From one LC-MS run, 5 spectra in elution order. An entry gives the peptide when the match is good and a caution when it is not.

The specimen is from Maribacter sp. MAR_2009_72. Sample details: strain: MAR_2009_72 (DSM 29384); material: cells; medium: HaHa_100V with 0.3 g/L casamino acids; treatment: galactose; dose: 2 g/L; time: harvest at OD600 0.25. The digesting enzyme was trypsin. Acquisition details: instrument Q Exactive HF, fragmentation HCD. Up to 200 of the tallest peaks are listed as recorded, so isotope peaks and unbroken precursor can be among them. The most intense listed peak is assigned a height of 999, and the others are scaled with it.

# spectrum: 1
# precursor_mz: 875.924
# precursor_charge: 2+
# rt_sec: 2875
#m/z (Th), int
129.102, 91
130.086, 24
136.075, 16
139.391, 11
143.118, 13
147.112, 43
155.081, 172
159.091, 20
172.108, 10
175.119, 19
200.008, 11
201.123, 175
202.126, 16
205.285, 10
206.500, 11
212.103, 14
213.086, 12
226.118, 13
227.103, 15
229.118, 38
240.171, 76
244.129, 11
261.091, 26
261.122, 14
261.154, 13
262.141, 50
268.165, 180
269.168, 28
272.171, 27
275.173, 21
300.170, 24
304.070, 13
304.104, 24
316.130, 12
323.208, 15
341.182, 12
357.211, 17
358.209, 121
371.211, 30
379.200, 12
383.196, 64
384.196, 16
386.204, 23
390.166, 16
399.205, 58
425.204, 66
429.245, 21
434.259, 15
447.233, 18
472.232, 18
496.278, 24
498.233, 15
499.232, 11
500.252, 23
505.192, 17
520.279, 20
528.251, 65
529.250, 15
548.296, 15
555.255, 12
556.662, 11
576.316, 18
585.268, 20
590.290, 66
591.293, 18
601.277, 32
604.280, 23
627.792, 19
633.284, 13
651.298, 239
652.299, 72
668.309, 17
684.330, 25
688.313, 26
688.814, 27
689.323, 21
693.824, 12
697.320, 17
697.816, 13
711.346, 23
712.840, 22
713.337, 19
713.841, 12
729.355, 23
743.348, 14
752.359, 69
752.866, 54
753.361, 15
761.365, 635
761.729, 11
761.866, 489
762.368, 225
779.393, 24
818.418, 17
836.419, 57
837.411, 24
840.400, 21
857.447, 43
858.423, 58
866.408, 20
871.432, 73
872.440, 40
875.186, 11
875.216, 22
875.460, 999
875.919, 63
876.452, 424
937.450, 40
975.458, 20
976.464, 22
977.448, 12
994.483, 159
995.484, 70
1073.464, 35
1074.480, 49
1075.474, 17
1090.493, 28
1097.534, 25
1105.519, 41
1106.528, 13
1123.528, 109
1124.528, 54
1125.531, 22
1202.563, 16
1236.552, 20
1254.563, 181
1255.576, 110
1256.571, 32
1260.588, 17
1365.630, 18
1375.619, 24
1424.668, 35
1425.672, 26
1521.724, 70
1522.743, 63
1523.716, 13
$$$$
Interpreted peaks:
- 129.10: y1-H2O
- 130.09: y1-NH3
- 136.08: imm Y
- 147.11: y1
- 155.08: internal-PG
- 201.12: a2
- 202.13: a2 iso1
- 227.10: internal-PE
- 229.12: b2
- 244.13: y2-H2O
- 261.09: internal-ME
- 262.14: y2
- 268.17: internal-IPG
- 269.17: internal-IPG iso1
- 383.20: b4
- 384.20: b4 iso1
- 390.17: internal-PEY
- 399.21: internal-PGIM
- 425.20: y3
- 496.28: b5
- 505.19: internal-PEYD
- 528.25: internal-PGIME
- 529.25: internal-PGIME iso1
- 585.27: internal-PGIMEG
- 590.29: b12-NH3²⁺
- 627.79: y11²⁺
- 633.28: y5-H2O
- 651.30: y5
- 652.30: y5 iso1
- 684.33: y12²⁺
- 712.84: y13²⁺
- 713.34: y13²⁺ iso1
- 713.84: y13²⁺ iso2
- 752.36: y14-H2O²⁺
- 752.87: y14-H2O²⁺ iso1
- 753.36: y14-H2O²⁺ iso2
- 761.37: y14²⁺
- 761.87: y14²⁺ iso1
- 762.37: y14²⁺ iso2
- 779.39: y6
- 836.42: y7
- 866.41: prec-H2O²⁺
- 976.46: y9-H2O
- 977.45: y9-NH3
- 994.48: y9
- 995.48: y9 iso1
- 1105.52: y10-H2O
- 1106.53: y10-H2O iso1
- 1123.53: y10
- 1124.53: y10 iso1
- 1125.53: y10 iso2
- 1236.55: y11-H2O
- 1254.56: y11
- 1255.58: y11 iso1
- 1256.57: y11 iso2
- 1424.67: y13
- 1425.67: y13 iso1
- 1521.72: y14
Candidates:
#1 DIPGIMEGTGKPEYDK isolated at M+1: near certain

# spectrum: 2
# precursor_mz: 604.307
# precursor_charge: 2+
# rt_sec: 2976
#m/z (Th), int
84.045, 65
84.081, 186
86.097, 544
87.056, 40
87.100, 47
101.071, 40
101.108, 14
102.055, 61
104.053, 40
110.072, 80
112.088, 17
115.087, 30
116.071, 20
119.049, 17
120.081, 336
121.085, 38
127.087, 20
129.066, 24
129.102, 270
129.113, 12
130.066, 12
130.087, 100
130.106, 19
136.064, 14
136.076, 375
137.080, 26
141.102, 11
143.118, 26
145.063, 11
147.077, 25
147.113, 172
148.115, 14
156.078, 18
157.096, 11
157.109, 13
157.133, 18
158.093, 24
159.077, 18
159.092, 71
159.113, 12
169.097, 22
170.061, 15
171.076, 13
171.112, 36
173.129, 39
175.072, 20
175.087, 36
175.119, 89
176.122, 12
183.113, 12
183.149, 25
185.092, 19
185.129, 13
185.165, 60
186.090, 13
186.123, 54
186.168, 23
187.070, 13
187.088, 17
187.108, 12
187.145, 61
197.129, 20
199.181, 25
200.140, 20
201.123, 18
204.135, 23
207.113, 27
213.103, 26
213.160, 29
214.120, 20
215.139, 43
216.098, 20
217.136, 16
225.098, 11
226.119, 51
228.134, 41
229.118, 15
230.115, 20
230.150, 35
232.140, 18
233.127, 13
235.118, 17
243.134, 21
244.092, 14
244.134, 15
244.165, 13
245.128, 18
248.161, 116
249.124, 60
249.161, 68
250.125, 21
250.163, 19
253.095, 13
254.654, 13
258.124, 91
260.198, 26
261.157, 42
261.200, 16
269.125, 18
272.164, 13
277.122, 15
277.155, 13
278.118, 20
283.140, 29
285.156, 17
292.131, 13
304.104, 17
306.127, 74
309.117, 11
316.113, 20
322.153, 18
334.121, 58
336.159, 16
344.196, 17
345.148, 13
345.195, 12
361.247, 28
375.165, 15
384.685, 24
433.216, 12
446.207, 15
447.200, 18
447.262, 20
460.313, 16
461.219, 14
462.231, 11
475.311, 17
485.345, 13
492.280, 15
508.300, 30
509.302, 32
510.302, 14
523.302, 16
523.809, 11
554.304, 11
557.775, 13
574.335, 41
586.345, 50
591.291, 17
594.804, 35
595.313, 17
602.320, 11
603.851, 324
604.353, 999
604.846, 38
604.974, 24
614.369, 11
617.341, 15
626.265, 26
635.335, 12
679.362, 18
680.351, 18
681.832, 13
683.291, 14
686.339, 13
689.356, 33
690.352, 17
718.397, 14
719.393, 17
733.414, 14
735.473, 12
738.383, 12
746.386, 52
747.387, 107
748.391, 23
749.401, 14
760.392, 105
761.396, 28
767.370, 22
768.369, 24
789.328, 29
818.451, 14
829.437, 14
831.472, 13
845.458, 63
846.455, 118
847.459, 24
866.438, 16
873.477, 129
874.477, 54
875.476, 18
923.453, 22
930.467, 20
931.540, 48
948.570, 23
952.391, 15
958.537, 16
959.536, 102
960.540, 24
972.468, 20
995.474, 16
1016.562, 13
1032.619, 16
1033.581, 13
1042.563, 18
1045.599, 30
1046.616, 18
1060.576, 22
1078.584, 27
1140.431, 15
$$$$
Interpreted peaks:
- 84.05: imm Q-NH3
- 86.10: imm L/I
- 87.10: imm L/I iso1
- 101.07: imm Q
- 104.05: imm M
- 112.09: imm R-NH3
- 129.11: imm R
- 157.11: y1-H2O
- 158.09: y1-NH3
- 159.09: imm W
- 175.12: y1
- 176.12: y1 iso1
- 232.14: y2
- 306.13: a2
- 316.11: b2-H2O
- 334.12: b2
- 447.20: b3
- 574.34: y5
- 689.36: y6
- 760.39: y7
- 761.40: y7 iso1
- 873.48: y8
- 874.48: y8 iso1
- 875.48: y8 iso2
Candidates:
#1 WM(+15.99)IADQTLGR isolated at M+1: toss-up

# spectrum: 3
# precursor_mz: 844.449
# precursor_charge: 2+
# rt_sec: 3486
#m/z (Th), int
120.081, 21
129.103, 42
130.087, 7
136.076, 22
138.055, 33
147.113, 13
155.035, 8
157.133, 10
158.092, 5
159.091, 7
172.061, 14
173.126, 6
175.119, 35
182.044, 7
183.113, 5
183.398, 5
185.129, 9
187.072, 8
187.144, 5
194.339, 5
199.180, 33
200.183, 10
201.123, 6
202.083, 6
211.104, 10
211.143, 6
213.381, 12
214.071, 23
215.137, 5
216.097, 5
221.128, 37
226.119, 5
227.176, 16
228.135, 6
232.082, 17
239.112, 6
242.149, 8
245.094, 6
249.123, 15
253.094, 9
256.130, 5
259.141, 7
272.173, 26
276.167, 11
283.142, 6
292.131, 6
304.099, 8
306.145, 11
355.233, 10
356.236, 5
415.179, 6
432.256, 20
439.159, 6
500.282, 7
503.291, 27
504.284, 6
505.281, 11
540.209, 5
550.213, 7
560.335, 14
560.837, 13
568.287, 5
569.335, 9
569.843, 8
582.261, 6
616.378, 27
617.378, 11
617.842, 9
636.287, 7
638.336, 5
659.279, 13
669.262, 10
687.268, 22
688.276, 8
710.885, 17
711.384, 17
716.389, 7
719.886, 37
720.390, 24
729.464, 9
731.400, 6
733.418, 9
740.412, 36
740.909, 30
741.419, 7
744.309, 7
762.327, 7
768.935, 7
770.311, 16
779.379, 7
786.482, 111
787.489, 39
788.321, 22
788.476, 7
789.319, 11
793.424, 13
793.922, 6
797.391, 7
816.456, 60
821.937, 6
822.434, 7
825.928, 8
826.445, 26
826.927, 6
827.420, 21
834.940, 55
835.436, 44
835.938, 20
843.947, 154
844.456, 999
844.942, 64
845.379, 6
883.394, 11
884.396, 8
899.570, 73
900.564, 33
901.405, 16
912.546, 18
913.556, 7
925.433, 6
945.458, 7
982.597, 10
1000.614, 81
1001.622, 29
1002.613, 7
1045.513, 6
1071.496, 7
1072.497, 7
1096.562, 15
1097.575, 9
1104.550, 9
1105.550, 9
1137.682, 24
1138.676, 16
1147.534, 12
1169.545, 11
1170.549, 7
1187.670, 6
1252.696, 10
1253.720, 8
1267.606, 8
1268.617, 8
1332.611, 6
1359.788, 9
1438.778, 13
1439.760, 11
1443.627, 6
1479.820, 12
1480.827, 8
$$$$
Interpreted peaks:
- 120.08: imm F
- 157.13: internal-LA-CO
- 158.09: y1-NH3
- 175.12: y1
- 183.11: internal-VT-H2O
- 185.13: internal-LA
- 187.07: internal-GE
- 187.14: internal-TI-CO
- 199.18: internal-LL-CO
- 200.18: internal-LL-CO iso1
- 201.12: internal-VT
- 215.14: internal-TI
- 221.13: a2
- 227.18: internal-LL
- 228.14: internal-AGV
- 239.11: internal-HT
- 242.15: internal-LAG
- 249.12: b2
- 253.09: internal-DH
- 259.14: y2-NH3
- 276.17: y2
- 306.15: b3
- 355.23: internal-GLLA
- 356.24: internal-GLLA iso1
- 432.26: y4
- 439.16: internal-GEDH
- 503.29: y5
- 550.21: b5
- 560.34: y11-H2O²⁺
- 560.84: y11-H2O²⁺ iso1
- 569.34: y11²⁺
- 616.38: y6
- 617.38: y6 iso1
- 617.84: y12-H2O²⁺
- 659.28: a6
- 669.26: b6-H2O
- 687.27: b6
- 688.28: b6 iso1
- 710.89: y14-H2O²⁺
- 711.38: y14-H2O²⁺ iso1
- 719.89: y14²⁺
- 720.39: y14²⁺ iso1
- 729.46: y7
- 770.31: b7-H2O
- 786.48: y8
- 787.49: y8 iso1
- 788.32: b7
- 789.32: b7 iso1
- 793.42: y15²⁺
- 793.92: y15²⁺ iso1
- 834.94: prec-H2O²⁺
- 835.44: prec-H2O²⁺ iso1
- 835.94: prec-H2O²⁺ iso2
- 843.95: prec²⁺
- 844.46: prec²⁺ iso1
- 883.39: b8-H2O
- 884.40: b8-H2O iso1
- 899.57: y9
- 901.41: b8
- 982.60: y10-H2O
- 1000.61: y10
- 1001.62: y10 iso1
- 1071.50: b10
- 1072.50: b10 iso1
- 1137.68: y11
- 1138.68: y11 iso1
- 1252.70: y12
- 1438.78: y14
Candidates:
#1 TFGEDHTIGLLAGVTR isolated at M+1: near certain

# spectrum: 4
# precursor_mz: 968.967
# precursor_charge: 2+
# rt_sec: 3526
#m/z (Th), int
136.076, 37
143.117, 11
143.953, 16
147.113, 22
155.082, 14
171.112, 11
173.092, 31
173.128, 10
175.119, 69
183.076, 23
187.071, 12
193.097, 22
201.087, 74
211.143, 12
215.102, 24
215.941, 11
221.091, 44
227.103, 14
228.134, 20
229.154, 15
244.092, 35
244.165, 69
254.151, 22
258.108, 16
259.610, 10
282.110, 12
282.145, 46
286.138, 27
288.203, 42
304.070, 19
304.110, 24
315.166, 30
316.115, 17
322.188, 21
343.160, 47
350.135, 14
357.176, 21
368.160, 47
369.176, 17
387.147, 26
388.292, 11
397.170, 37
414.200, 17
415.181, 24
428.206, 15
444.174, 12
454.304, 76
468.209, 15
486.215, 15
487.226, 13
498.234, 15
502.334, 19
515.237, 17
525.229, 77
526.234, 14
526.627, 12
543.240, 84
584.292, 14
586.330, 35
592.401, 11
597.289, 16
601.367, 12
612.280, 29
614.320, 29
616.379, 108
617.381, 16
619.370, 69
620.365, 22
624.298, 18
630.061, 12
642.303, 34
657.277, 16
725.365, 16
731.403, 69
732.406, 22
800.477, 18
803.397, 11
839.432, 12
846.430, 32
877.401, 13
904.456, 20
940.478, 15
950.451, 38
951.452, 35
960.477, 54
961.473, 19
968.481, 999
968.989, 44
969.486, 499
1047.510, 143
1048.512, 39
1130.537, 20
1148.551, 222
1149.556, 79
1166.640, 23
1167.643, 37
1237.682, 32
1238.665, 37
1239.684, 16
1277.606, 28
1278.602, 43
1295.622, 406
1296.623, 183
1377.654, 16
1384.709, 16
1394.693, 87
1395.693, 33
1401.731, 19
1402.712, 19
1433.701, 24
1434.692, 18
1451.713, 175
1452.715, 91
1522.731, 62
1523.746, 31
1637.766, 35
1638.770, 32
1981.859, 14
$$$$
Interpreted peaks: no assignments
Candidates: not identified

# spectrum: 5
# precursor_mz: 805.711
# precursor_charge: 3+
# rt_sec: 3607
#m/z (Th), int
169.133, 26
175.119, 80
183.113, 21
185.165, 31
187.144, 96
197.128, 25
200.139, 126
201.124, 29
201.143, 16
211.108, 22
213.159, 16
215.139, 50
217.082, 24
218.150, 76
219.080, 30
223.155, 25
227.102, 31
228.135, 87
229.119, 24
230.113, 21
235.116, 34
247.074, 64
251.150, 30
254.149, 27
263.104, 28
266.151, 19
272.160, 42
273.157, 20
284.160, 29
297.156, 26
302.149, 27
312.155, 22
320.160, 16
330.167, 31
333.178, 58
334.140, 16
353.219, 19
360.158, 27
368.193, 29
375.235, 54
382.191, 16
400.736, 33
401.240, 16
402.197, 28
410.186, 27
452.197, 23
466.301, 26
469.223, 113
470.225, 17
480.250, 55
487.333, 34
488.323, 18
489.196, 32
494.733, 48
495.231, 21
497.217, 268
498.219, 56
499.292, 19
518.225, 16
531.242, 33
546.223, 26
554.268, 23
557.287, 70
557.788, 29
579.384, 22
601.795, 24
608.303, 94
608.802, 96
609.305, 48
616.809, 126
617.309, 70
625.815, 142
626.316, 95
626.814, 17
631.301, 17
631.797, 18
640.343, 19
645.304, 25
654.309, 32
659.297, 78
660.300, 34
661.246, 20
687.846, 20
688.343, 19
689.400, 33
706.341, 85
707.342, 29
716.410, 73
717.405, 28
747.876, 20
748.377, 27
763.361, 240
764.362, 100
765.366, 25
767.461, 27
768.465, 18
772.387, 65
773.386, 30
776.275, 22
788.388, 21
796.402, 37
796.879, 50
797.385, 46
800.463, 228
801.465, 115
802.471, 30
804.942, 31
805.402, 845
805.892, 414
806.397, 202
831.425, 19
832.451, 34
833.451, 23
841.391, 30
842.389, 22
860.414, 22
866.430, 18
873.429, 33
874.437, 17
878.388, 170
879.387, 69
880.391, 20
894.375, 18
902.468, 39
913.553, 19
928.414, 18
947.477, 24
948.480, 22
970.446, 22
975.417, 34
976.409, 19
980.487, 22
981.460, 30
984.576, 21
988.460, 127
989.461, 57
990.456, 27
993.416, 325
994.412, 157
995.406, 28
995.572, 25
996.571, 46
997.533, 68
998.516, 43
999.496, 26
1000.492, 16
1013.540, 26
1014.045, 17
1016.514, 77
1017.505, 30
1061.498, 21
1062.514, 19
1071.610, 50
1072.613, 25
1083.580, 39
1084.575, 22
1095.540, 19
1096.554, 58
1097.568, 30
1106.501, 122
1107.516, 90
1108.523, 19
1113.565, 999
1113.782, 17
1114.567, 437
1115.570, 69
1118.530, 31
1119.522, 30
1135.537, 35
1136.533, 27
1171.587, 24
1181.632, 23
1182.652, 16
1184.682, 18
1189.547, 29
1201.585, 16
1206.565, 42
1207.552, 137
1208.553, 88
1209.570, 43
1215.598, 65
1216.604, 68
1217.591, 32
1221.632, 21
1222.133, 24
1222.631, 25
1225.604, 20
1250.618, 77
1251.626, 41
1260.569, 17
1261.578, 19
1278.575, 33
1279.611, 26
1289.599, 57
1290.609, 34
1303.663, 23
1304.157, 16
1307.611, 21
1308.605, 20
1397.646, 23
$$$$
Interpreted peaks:
- 200.14: y2-H2O
- 201.12: y2-NH3
- 201.14: y2-H2O iso1
- 218.15: y2
- 273.16: b3
- 302.15: internal-FAT-H2O
- 312.16: internal-LTD-H2O
- 320.16: internal-FAT
- 330.17: internal-LTD
- 333.18: y3
- 334.14: internal-DFA
- 382.19: y7²⁺
- 402.20: b4
- 480.25: y4
- 489.20: internal-PEFD
- 494.73: b9²⁺
- 495.23: b9²⁺ iso1
- 497.22: y9²⁺
- 531.24: b5
- 631.30: a6
- 645.30: b12-H2O²⁺
- 654.31: b12²⁺
- 659.30: b6
- 660.30: b6 iso1
- 706.34: y6
- 707.34: y6 iso1
- 763.36: y7
- 764.36: y7 iso1
- 765.37: y7 iso2
- 772.39: b7
- 773.39: b7 iso1
- 873.43: b8
- 874.44: b8 iso1
- 878.39: y8
- 879.39: y8 iso1
- 880.39: y8 iso2
- 970.45: b9-H2O
- 975.42: y9-H2O
- 988.46: b9
- 989.46: b9 iso1
- 990.46: b9 iso2
- 993.42: y9
- 994.41: y9 iso1
- 1106.50: y10
- 1135.54: b10
- 1136.53: b10 iso1
- 1189.55: b11-NH3
- 1206.57: b11
- 1207.55: y11
- 1208.55: y11 iso1
- 1260.57: y12-H2O
- 1261.58: y12-H2O iso1
- 1278.58: y12
- 1279.61: a12
- 1289.60: b12-H2O
- 1290.61: b12-H2O iso1
- 1307.61: b12
- 1308.61: b12 iso1
Candidates:
#1 SGKEEQLTDFATLDDGPEFDAK isolated at M+2: near certain